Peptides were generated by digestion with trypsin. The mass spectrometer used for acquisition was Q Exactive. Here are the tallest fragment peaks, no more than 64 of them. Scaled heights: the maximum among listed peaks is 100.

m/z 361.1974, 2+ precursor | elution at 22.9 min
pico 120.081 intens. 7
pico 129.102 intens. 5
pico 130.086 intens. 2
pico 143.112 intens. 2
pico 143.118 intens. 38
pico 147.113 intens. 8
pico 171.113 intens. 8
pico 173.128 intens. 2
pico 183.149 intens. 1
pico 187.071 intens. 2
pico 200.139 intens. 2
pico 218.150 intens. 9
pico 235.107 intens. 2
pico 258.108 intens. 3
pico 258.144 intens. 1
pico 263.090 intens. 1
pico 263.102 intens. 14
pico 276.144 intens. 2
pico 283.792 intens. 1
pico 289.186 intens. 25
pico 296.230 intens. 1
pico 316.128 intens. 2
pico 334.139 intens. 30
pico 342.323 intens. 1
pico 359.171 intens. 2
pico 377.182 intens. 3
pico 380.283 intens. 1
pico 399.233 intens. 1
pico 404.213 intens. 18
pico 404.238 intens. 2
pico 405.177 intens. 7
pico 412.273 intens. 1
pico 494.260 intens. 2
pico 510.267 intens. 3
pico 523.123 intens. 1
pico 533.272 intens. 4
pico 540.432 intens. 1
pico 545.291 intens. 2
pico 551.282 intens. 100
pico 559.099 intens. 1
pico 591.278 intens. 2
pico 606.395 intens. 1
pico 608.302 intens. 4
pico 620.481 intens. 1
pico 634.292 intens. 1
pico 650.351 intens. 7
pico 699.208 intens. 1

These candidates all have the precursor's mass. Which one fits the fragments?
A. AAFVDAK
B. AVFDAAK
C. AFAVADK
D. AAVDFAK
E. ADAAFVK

Answer: B (AVFDAAK).

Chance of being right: 99%
Ions assigned:
120.08 imm(F)
129.10 y1-H2O
130.09 y1-NH3
143.12 a2
147.11 y1
171.11 b2
187.07 int. DA
200.14 y2-H2O
218.15 y2
235.11 int. FD-CO
258.11 int. DAA
263.10 int. FD
276.14 y5++
289.19 y3
334.14 int. FDA
404.21 y4
405.18 int. FDAA
533.27 y5-H2O
551.28 y5
650.35 y6